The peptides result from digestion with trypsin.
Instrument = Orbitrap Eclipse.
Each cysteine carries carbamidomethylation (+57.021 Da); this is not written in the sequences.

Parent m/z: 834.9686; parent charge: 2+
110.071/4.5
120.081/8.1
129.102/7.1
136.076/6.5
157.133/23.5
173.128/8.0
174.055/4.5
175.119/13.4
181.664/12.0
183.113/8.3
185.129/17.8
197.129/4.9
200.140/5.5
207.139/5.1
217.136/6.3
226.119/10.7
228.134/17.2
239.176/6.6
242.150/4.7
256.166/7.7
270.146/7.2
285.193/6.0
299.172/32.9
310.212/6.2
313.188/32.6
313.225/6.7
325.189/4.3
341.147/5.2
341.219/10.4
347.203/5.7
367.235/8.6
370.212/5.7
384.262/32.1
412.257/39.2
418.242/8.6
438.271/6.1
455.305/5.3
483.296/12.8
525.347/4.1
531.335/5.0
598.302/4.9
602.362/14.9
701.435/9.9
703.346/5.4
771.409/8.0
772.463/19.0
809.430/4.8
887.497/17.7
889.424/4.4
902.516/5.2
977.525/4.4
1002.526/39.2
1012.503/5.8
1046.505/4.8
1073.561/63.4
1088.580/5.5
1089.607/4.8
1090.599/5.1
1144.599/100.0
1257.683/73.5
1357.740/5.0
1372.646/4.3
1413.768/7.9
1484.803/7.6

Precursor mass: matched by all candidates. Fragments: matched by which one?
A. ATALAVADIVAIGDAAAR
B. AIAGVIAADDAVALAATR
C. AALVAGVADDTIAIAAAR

Option: B; peptide: AIAGVIAADDAVALAATR. In terms of matched b and y ions, the counts are 1 for A, 19 for B and 4 for C.

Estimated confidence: 0.99
Peak identities: a2 (157.13) | y1 (175.12) | b2 (185.13) | int(AGV) (228.13) | int(IAG) (242.15) | b3 (256.17) | a4 (285.19) | b4 (313.19) | int(IAGV) (341.22) | y3 (347.20) | a5 (384.26) | b5 (412.26) | y4 (418.24) | b6 (525.35) | y5 (531.34) | y6 (602.36) | y7 (701.44) | y8 (772.46) | y9 (887.50) | y10 (1002.53) | y11 (1073.56) | y12 (1144.60) | y13 (1257.68) | y15 (1413.77) | y16 (1484.80)